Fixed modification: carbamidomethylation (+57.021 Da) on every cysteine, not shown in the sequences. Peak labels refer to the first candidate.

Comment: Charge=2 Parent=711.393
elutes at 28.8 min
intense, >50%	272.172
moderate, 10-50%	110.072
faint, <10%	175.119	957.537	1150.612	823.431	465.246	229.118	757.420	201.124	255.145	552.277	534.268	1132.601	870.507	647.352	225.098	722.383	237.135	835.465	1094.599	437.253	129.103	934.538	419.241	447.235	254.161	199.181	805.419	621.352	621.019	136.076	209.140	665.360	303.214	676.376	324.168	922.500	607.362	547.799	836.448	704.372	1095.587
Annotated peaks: 272.172 is y(2), 110.072 is imm. H, 175.119 is y(1), 957.537 is y(9), 1150.612 is b(11), 465.246 is b(4), 229.118 is b(2), 757.420 is y(7), 201.124 is a(2), 255.145 is y(2)-NH3, 552.277 is b(5), 534.268 is b(5)-H2O, 1132.601 is b(11)-H2O, 870.507 is y(8), 647.352 is b(6)-H2O, 225.098 is int HS, 722.383 is b(7), 237.135 is int VH, 835.465 is b(8), 1094.599 is y(10), 437.253 is a(4), 934.538 is b(9), 447.235 is b(4)-H2O, 254.161 is y(2)-H2O, 209.140 is int VH-CO, 665.360 is b(6), 324.168 is int VHS, 547.799 is y(10)^2+, 704.372 is b(7)-H2O
Leading candidate: EVVHSLGLVTDPR
ID confidence: 99%
Mods: none | Elemental formula: C62H104N18O20 | Bonds covered: 10 of 12 | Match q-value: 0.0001 | Species: Myxococcus xanthus | Residues whose order the peaks leave open: E1-V2, T10-D11

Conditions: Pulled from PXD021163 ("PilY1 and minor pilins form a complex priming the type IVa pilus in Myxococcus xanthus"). Material from Myxococcus xanthus DK 1622 was analysed. The sample: strain: DK1622 derivative. Protein digestion was performed with trypsin. Spectrometer: Q Exactive.